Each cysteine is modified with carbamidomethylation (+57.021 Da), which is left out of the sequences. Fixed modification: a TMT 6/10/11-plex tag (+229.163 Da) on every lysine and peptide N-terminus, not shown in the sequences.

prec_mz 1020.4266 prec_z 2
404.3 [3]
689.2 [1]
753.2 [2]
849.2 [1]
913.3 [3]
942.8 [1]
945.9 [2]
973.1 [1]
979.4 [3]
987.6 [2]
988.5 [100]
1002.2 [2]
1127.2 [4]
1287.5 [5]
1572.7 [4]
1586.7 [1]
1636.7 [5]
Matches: {"CM[Oxidation]SECPGGYYADATGR": "strong"}
PTMs: oxidation on M2 | Molecular formula: C80[13C]4H127N22[15N]O30S3 | Error: +0.0 ppm | Intensity explained: 10% | Cleavages seen: 2 of 15 | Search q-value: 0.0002 | Organism: Homo sapiens | Residues whose order the peaks leave open: C1-C5, P6-D12, A13-R16
Fragment ions:
404.3 [3] = y4
689.2 [1] = unassigned
753.2 [2] = unassigned
849.2 [1] = unassigned
913.3 [3] = b5
942.8 [1] = unassigned
945.9 [2] = unassigned
973.1 [1] = unassigned
979.4 [3] = unassigned
987.6 [2] = unassigned
988.5 [100] = unassigned
1002.2 [2] = unassigned
1127.2 [4] = y11
1287.5 [5] = unassigned
1572.7 [4] = unassigned
1586.7 [1] = unassigned
1636.7 [5] = b12

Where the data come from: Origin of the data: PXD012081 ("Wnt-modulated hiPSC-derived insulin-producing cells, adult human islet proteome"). Biological source: Homo sapiens. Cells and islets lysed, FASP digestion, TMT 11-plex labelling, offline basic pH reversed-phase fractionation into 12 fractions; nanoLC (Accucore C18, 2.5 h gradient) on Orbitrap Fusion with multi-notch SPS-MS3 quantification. Experimental condition: run type: fraction series; material: hiPSC-derived pancreatic endocrine cells and adult pancreatic islets (mixed in TMT pool); extract: basic pH reversed-phase peptide fraction. Digestion was done with trypsin. Data were collected with CID fragmentation on Orbitrap Fusion. Fragment m/z values are accurate only to about 0.5.